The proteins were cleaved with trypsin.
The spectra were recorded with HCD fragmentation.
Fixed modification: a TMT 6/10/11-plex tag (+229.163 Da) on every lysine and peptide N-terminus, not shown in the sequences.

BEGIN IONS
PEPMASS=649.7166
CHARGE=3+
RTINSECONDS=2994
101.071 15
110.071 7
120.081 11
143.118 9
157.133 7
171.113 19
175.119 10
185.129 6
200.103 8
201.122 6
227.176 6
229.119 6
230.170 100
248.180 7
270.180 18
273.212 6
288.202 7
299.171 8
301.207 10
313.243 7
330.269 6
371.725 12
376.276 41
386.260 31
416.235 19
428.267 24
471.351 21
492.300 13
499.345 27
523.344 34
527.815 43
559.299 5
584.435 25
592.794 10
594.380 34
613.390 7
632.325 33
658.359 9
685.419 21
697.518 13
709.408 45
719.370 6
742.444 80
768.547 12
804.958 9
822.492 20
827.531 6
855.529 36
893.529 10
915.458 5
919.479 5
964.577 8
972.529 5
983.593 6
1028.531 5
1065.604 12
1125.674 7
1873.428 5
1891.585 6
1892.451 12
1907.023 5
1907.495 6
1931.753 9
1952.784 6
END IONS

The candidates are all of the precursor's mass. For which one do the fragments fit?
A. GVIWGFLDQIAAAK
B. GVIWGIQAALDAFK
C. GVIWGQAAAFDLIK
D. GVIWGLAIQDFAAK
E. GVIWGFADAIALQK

B

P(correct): 90%
Annotated peaks: imm Q = 101.071 | imm F = 120.081 | GI-28 internal = 143.118 | AL-28 internal = 157.133 | GI internal = 171.113 | AL internal = 185.129 | QA internal = 200.103 | LD-28 internal = 201.122 | LD internal = 229.119 | whole tag = 230.170 | GIQ internal = 299.171 | y1 = 376.276 | b2 = 386.260 | a3 = 471.351 | b3 = 499.345 | y2 = 523.344 | y3 = 594.380 | b4 = 685.419 | y4 = 709.408 | b5 = 742.444 | y5 = 822.492 | a6 = 827.531 | b6 = 855.529 | y6 = 893.529 | b7 = 983.593